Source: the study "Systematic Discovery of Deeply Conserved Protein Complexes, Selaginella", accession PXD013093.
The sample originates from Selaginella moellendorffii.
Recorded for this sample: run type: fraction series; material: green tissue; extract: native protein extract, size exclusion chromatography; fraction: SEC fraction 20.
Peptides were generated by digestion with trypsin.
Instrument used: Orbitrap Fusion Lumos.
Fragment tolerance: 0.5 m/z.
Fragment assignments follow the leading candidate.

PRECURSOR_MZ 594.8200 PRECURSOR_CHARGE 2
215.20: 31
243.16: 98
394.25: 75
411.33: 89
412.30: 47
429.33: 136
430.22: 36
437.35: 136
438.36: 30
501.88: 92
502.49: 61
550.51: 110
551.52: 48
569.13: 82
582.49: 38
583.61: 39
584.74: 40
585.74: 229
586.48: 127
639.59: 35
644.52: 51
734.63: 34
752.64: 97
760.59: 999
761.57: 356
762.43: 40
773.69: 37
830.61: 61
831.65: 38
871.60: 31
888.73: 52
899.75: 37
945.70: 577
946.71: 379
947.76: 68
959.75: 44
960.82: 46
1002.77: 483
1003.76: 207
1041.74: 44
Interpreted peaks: y3 (437.35), y4 (550.51), y6 (760.59), y7 (888.73), y8 (945.70), y9 (1002.77), y9²⁺ (501.88), b5 (429.33), b7 (639.59), b8 (752.64), b9 (899.75), b5-H2O (411.33), b8-H2O (734.63), p-H2O²⁺ (585.74), b5 13C (430.22), y3 13C (438.36), y6 13C (761.57), y8 13C (946.71), y9 13C (1003.76)
Putative peptide: SVGGQPIIFDR
Posterior probability: 99%
Other candidates: none
Chemical formula: C53H85N15O16
Theoretical neutral mass: 1187.6299 Da
Precursor mass error: -3.7 ppm
Matched intensity: 78%
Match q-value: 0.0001